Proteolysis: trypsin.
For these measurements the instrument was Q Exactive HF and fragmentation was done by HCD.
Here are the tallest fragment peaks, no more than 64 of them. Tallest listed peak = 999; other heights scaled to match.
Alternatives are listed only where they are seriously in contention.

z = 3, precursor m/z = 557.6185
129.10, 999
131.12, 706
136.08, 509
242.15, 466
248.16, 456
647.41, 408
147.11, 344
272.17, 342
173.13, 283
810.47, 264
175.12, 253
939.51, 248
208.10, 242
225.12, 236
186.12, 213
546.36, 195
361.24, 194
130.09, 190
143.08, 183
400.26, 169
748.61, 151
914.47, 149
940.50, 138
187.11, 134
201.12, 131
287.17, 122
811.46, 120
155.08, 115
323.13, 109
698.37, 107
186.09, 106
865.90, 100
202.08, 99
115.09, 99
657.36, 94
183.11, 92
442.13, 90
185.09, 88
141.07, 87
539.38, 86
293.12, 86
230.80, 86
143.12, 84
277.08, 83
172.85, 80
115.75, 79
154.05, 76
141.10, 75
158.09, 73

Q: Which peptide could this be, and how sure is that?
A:
- LQAANSM[Oxidation]EYTGKITK, 0.99

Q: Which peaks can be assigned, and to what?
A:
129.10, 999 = y1-H2O
131.12, 706 = ?
136.08, 509 = imm(Y)
242.15, 466 = b2
248.16, 456 = y2
647.41, 408 = y6
147.11, 344 = y1
272.17, 342 = ?
173.13, 283 = ?
810.47, 264 = y7
175.12, 253 = ?
939.51, 248 = y8
208.10, 242 = ?
225.12, 236 = b2-NH3
186.12, 213 = ?
546.36, 195 = y5
361.24, 194 = y3
130.09, 190 = y1-NH3
143.08, 183 = ?
400.26, 169 = internal TGKI
748.61, 151 = ?
914.47, 149 = ?
940.50, 138 = ?
187.11, 134 = ?
201.12, 131 = ?
287.17, 122 = internal TGK
811.46, 120 = ?
155.08, 115 = ?
323.13, 109 = ?
698.37, 107 = ?
186.09, 106 = ?
865.90, 100 = ?
202.08, 99 = ?
115.09, 99 = ?
657.36, 94 = ?
183.11, 92 = ?
442.13, 90 = ?
185.09, 88 = ?
141.07, 87 = ?
539.38, 86 = ?
293.12, 86 = ?
230.80, 86 = ?
143.12, 84 = ?
277.08, 83 = ?
172.85, 80 = ?
115.75, 79 = ?
154.05, 76 = ?
141.10, 75 = ?
158.09, 73 = ?

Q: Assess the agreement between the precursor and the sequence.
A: Expected m/z 557.6188; deviation -0.5 ppm.

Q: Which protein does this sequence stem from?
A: Cell division control protein 53 (CDC53, Q12018), residues 507 to 521.